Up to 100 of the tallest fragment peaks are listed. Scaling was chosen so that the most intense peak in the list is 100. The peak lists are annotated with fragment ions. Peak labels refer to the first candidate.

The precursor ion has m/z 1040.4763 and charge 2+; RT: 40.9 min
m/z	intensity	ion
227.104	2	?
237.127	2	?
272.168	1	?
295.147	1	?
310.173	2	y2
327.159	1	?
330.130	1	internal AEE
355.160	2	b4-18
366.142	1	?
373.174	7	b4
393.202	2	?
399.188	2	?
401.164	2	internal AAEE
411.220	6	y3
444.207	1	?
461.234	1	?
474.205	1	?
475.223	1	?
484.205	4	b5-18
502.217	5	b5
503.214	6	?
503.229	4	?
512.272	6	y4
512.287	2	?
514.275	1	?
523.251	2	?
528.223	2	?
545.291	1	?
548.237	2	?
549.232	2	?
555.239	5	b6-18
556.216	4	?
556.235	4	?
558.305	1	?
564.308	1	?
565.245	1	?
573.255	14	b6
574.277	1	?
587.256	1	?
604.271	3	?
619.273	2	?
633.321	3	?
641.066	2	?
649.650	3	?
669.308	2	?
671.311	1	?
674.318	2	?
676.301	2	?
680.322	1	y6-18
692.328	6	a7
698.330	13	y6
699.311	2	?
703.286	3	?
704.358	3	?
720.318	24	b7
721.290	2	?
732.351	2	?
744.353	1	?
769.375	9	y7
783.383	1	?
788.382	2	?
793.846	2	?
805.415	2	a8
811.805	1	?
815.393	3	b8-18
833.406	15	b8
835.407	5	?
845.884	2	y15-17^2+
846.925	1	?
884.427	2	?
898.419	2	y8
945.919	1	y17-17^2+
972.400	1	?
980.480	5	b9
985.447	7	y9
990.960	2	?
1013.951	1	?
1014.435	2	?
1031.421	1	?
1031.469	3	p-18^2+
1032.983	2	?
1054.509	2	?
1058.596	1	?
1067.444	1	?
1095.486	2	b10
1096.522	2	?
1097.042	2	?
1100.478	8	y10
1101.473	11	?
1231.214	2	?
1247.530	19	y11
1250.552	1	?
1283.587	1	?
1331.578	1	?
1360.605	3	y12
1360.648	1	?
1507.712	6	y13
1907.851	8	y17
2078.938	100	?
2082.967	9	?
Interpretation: TAAEEAFLFDSEAGETTYK (0.99)
Mods: none
Elemental formula: C92H134N20O35
Monoisotopic mass: 2078.9320 Da
Error: +2.9 ppm
Intensity explained: 44%
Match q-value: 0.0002
Observed mass: 2078.938 Da
Cleavage: one end was not made by the enzyme
Order not fixed by the main ion series: T1-A2, A3-E4, G14-E15, Y18-K19

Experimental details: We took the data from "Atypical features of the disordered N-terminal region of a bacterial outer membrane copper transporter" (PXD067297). This sample is of Caulobacter vibrioides NA1000 origin. Sample details: strain: NA1000; medium: PYE. Digestion protease: trypsin. Instrument for these spectra: timsTOF Pro.